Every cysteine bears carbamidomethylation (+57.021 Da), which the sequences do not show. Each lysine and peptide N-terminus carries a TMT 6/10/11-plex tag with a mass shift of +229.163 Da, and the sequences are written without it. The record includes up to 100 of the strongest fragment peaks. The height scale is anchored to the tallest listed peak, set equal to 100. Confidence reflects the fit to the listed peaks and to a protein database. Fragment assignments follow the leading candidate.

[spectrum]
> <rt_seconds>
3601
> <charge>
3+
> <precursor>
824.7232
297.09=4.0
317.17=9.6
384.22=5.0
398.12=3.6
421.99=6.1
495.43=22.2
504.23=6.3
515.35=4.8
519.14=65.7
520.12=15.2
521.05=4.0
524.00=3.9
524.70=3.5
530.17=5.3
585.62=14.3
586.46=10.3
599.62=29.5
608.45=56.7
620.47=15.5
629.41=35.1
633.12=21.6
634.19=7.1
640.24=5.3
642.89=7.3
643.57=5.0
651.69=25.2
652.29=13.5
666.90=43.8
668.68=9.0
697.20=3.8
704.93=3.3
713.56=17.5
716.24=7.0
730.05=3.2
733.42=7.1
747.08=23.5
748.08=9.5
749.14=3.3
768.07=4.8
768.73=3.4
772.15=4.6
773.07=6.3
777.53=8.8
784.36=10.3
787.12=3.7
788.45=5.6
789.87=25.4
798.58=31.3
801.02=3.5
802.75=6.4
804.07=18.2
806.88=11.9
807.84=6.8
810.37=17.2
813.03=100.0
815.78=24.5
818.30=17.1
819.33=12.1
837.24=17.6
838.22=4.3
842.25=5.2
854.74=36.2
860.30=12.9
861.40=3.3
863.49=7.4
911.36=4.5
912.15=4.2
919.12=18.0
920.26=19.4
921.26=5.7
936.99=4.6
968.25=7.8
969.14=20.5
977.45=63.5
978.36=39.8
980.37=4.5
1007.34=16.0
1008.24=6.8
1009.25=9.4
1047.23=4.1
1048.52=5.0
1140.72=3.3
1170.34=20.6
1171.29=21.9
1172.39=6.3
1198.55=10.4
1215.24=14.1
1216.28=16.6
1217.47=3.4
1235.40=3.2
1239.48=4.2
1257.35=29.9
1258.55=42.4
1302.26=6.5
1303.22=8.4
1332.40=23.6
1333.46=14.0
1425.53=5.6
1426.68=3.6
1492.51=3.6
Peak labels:
  421.99 y3+
  519.14 y4+
  633.12 y5+
  317.17 y5++
  747.08 y6+
  919.12 y8+
  1047.23 y9+
  524.00 y9++
  1215.24 y11+
  608.45 y11++
  651.69 y12++
  806.88 y14++
  530.17 b3+
  716.24 b4+
  860.30 b6+
  1007.34 b7+
  1170.34 b8+
  585.62 b8++
  1257.35 b9+
  1425.53 b11+
  713.56 b11++
  777.53 b12++
  920.26 b15++
  977.45 b16++
  730.05 y6-NH3+
  842.25 b6-H2O+
  1239.48 b9-H2O+
  668.68 b10-H2O++
  968.25 b16-H2O++
  520.12 y4+ isotope
  634.19 y5+ isotope
  748.08 y6+ isotope
  861.40 b6+ isotope
  1008.24 b7+ isotope
  1426.68 b11+ isotope
Candidate: ATQWGSFYSPAQTANNPCSR
Chance of being right: 0.99
Calculated mass: 2471.1491 Da
Precursor mass error: -0.5 ppm
Matched intensity: 39%
Measured neutral mass: 2471.148 Da

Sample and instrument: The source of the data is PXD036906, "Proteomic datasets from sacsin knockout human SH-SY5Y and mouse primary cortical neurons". The sample originates from Mus musculus. Proteolytic enzyme: trypsin. Peptides were fragmented with CID. The fragment scans are low resolution (about ±0.5 m/z).